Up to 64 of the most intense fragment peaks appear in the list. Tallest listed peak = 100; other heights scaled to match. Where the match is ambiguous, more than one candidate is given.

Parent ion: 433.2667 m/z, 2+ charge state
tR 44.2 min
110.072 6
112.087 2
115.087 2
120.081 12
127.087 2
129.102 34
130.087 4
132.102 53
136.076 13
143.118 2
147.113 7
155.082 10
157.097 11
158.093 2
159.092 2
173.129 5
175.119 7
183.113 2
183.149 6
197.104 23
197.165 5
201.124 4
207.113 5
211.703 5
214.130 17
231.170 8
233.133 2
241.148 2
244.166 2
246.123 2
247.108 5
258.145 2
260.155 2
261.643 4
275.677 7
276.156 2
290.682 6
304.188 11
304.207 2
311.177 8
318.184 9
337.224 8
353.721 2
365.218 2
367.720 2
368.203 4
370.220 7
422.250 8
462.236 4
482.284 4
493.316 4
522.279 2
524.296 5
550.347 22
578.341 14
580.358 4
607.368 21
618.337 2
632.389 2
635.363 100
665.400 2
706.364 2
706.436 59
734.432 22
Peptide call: GRPGPIGVL (confidence 0.99)
Modifications: none; Chemical formula: C39H68N12O10; Monoisotopic mass: 864.5181 Da; Precursor mass error: +0.8 ppm; Explained intensity: 68%; Backbone bonds with an ion: 6 of 8; Protein's organism: Homo sapiens; Measured neutral mass: 864.519 Da; Cleavage: one end was not made by the enzyme; Residues whose order the peaks leave open: G1-R2, P3-G4
Peak labels:
ion	m/z
y1	132.102
y2	231.170
b2	214.130
b4	368.203
b5 2+	233.133
b6	578.341
b7	635.363
b7 2+	318.184
b8	734.432
b8 2+	367.720
b2-NH3	197.104
b7-NH3	618.337
a6	550.347
a7	607.368
a8	706.436
int(PG-CO)	127.087
int(GV-CO)	129.102
int(PG)	155.082
int(GV)	157.097
int(PGPI)	365.218
imm(R-NH3)	112.087

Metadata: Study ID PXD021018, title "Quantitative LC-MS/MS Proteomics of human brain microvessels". The material is from Homo sapiens. Experimental condition: material: brain microvessels; extract: tryptic peptides (FASP). Proteins were digested with trypsin. Spectra from Q Exactive HF, fragmentation method HCD.